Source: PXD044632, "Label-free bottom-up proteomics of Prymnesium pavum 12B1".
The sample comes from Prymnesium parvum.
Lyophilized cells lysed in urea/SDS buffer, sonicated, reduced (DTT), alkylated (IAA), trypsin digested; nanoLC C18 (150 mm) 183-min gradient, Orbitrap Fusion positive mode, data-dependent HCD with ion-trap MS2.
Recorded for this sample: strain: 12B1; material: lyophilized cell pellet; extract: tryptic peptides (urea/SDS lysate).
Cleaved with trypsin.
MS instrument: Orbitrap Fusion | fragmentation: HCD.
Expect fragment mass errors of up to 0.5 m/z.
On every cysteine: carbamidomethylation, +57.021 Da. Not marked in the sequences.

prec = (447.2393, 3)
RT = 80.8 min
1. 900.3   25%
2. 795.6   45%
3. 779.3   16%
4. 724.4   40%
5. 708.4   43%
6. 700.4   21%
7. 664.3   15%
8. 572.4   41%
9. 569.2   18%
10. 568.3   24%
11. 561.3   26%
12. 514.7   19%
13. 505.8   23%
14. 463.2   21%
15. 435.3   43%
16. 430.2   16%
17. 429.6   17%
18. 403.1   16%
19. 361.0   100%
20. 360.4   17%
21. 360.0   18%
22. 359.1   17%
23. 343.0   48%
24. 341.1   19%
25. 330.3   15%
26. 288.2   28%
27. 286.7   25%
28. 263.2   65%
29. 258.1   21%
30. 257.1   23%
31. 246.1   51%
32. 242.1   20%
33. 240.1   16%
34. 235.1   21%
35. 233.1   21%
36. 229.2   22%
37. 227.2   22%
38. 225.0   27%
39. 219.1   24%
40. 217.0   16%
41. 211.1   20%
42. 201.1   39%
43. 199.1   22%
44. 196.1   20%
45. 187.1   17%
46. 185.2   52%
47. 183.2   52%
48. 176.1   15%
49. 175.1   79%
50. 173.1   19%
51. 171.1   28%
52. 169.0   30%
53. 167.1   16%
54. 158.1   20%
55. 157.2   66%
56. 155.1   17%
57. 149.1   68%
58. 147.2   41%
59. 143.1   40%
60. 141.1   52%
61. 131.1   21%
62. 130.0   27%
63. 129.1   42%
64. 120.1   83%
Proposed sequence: TPLQEAQHFLR
P(correct): 0.99
Monoisotopic mass: 1338.7044 Da; Share of listed intensity explained: 24%; Bonds covered: 8 of 10; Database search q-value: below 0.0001; From protein: Myosin motor domain-containing protein (AB1Y20_008631, A0AB34IR19); Taxon: Prymnesium parvum; Measured neutral mass: 1338.696 Da; Order not shown by the fragments: T1-P2, E5-A6
Peak assignments: 120.1 -> imm(F), 175.1 -> y1, 157.2 -> y1-H2O, 435.3 -> y3, 572.4 -> y4, 288.2 -> y2, 171.1 -> a2, 900.3 -> y7, 286.7 -> y4(2+), 199.1 -> b2, 700.4 -> y5, 514.7 -> y8(2+)